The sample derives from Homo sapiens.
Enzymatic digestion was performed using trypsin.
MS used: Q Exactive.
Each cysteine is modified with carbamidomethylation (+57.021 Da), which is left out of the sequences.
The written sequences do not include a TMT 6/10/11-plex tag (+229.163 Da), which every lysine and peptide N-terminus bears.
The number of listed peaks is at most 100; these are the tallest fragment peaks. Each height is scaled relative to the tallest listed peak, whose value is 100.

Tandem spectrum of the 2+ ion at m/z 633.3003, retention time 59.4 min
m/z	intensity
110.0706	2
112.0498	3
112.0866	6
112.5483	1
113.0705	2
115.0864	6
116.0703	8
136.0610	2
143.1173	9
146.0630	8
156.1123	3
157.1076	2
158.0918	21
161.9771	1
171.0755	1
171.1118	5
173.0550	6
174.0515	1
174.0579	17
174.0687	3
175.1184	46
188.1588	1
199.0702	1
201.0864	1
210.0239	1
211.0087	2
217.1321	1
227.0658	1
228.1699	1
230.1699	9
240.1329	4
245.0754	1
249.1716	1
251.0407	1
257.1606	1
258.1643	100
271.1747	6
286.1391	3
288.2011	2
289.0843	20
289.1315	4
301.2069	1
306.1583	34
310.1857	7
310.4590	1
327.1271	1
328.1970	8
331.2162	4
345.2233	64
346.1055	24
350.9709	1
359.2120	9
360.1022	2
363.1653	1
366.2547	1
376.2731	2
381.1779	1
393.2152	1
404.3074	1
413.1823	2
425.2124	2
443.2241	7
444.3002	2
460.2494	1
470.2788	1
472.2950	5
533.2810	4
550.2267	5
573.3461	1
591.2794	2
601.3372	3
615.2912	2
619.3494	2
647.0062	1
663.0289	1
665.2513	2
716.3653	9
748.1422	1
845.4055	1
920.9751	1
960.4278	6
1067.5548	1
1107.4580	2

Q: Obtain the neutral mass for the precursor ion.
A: Computed: 1264.586 Da. Method: (m/z − 1.00728) × 2.

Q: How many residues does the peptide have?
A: The peptide has 8 residues.

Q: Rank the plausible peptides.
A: EIEN(deam)EDMR
Posterior probability: 99%

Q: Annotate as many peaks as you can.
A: 112.0866: immonium R-NH3 | 157.1076: y1-H2O | 158.0918: y1-NH3 | 175.1184: y1 | 230.1699: cleaved tag | 289.1315: y2-NH3 | 306.1583: y2 | 331.2162: a1 | 359.2120: b1 | 360.1022: int. N(deam)ED | 444.3002: a2 | 472.2950: b2 | 550.2267: y4 | 573.3461: a3 | 601.3372: b3 | 665.2513: y5 | 716.3653: b4 | 845.4055: b5 | 960.4278: b6

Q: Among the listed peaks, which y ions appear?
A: y1, y2, y4 and y5.

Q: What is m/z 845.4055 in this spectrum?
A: The peak at m/z 845.4055 comes from b5, that is, the first 5 residues (EIENE), charge 1+.

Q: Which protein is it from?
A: Protein diaphanous homolog 1 (DIAPH1, O60610), residues 352 to 359.

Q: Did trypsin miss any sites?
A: Zero.